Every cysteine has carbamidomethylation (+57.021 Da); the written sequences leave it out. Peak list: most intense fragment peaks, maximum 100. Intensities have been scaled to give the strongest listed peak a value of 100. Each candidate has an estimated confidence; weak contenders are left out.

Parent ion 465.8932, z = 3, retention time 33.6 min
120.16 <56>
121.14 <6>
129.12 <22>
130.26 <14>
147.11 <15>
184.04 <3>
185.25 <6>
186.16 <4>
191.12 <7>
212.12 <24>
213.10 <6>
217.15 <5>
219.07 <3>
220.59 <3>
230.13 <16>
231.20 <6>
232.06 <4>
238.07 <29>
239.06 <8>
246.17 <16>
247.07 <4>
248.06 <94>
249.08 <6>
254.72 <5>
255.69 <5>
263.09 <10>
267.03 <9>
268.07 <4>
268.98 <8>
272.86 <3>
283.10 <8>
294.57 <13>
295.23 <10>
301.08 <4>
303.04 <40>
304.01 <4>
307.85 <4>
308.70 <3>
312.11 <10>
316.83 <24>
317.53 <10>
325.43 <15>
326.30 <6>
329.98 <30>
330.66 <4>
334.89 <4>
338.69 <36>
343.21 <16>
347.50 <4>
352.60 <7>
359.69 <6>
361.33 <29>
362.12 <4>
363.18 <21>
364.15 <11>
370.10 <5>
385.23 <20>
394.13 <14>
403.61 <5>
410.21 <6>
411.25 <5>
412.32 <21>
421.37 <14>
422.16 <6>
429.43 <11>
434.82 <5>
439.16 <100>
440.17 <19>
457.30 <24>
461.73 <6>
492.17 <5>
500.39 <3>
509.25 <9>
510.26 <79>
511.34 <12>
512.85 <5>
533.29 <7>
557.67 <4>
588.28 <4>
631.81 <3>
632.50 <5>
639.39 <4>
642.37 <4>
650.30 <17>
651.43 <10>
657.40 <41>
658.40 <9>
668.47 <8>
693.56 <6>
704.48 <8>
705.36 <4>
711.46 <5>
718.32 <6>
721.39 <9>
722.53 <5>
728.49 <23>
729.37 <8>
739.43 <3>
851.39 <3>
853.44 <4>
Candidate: EGRNPNAFFDTK
Chance of being right: 0.99
Modified residues: none
Intensity explained: 46%
Bonds covered: 8 of 11
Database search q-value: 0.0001
Measured neutral mass: 1394.658 Da
Residues the ladder does not order: E1-R3, P5-N6
Peak labels: immonium F (120.16); y1-H2O (129.12); y1 (147.11); y2-H2O (230.13); y2 (248.06); b3 (343.21); b7-H2O²⁺ (361.33); y3 (363.18); b4-H2O (439.16); b4 (457.30); y4 (510.26); y4 iso1 (511.34); b6-H2O (650.30); y5 (657.40); y5 iso1 (658.40); b7-H2O (721.39); b7-H2O iso1 (722.53); y6 (728.49); y6 iso1 (729.37); b7 (739.43)

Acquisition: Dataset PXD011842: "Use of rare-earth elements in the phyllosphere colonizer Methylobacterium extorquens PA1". This one is from Methylorubrum extorquens PA1. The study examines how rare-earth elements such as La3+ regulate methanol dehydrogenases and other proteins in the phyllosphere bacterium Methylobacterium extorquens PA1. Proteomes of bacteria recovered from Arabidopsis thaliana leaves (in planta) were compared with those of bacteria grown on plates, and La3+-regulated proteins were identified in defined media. Recorded for this sample: strain: PA1; material: bacterial cells; setting: in planta (Arabidopsis thaliana phyllosphere). Enzymatic digestion was performed using trypsin. Instrument = Orbitrap Fusion; fragmentation = HCD. Expect fragment mass errors of up to 0.5 m/z.